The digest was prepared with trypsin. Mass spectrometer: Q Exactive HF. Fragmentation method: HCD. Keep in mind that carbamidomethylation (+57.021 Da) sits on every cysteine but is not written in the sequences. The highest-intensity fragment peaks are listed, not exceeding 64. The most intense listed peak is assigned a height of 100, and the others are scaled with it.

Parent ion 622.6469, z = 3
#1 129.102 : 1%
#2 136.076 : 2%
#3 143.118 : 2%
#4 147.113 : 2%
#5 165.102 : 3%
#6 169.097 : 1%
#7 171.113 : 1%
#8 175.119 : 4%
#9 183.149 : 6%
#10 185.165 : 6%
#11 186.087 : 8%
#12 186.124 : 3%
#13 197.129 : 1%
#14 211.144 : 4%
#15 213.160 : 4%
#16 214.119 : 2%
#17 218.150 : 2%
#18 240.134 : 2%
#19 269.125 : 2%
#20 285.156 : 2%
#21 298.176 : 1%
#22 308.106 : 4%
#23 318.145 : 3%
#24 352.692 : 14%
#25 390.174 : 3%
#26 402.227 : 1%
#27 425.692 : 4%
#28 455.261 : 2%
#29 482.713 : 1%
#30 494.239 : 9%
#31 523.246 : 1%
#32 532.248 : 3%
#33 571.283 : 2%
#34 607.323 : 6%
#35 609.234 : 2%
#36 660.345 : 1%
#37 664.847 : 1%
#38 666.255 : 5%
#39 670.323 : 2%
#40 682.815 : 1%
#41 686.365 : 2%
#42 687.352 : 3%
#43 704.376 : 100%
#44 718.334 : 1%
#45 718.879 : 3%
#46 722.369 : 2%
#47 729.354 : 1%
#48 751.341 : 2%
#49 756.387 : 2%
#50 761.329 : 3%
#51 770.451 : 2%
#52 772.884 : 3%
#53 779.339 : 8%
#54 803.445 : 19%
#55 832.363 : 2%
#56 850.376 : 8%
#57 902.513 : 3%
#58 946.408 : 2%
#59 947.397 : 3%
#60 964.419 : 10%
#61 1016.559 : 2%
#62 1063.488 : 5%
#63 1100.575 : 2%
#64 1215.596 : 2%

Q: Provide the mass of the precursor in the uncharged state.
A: 1864.919 Da. Working: subtract the proton mass 1.00728 from the m/z, then multiply by 3.

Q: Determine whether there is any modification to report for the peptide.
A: No modifications to list.

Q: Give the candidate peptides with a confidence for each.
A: FCTAEGLANVVPLSTMR (prob. 99%)

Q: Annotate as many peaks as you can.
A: 143.118 int GL-CO, 171.113 int GL, 175.119 y1, 183.149 int PL-CO, 186.087 int AN, 186.124 int NV-CO, 197.129 int VP, 211.144 int PL, 214.119 int NV, 285.156 int ANV, 298.176 int PLS, 308.106 b2, 352.692 y6 2+, 402.227 y7 2+, 494.239 y4, 607.323 y5, 609.234 b5, 666.255 b6, 686.365 y6-H2O, 687.352 y6-NH3, 704.376 y6, 751.341 a7, 761.329 b7-H2O, 779.339 b7, 803.445 y7, 832.363 b8-H2O, 850.376 b8, 902.513 y8, 946.408 b9-H2O, 947.397 b9-NH3, 964.419 b9, 1016.559 y9, 1063.488 b10

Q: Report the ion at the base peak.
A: The annotation at m/z 704.376 is y6, which stands for the last 6 residues (PLSTMR), charge 1+.

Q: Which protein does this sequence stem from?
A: Thiol peroxidase (tpx, Q0K6X1), residues 93 to 109.

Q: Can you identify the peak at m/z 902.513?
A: m/z: 902.513 | Ion: y8 | Description: the last 8 residues (VVPLSTMR), charge 1+

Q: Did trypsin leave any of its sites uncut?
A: The peptide contains none.